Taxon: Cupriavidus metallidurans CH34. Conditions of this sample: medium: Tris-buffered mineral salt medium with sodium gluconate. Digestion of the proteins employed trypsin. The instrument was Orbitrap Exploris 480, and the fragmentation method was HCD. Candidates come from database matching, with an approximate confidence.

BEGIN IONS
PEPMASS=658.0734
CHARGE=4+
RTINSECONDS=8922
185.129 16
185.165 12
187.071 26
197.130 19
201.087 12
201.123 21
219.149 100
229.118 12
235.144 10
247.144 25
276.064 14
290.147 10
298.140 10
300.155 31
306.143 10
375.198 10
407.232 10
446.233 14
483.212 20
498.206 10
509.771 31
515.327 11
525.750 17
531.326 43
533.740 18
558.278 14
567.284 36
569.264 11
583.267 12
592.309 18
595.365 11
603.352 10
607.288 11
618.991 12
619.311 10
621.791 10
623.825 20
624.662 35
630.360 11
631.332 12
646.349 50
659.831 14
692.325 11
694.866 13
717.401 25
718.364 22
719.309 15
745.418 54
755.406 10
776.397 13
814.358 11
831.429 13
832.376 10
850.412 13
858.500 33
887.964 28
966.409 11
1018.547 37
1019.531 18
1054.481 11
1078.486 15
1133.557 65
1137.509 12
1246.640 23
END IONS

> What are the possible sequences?
- FVEAHHEDLYAAIDC[+57.0215]LVDKLDR (very strong, 99%)

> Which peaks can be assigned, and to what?
int. AI at 185.129, int. EA at 201.087, int. VE-CO at 201.123, a2 at 219.149, int. VE at 229.118, b2 at 247.144, int. DC[+57.0215] at 276.064, y2 at 290.147, int. VEA at 300.155, int. YAA at 306.143, b8++ at 483.212, y8++ at 509.771, y4 at 531.326, y9-H2O++ at 558.278, y9++ at 567.284, y10++ at 623.825, y5 at 646.349, b12++ at 692.325, y12++ at 694.866, y6 at 745.418, y13++ at 776.397, b7-H2O at 832.376, y7 at 858.500, y8 at 1018.547, b9 at 1078.486, y9 at 1133.557, y10 at 1246.640

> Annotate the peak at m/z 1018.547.
m/z 1018.547 is due to y8, that is, the last 8 residues (CLVDKLDR), charge 1+.

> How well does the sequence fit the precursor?
The calculated value is m/z 658.0733, and the resulting error is +0.1 ppm.

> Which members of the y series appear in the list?
y2, y4, y5, y6, y7, y8, y9, y10, y12 and y13.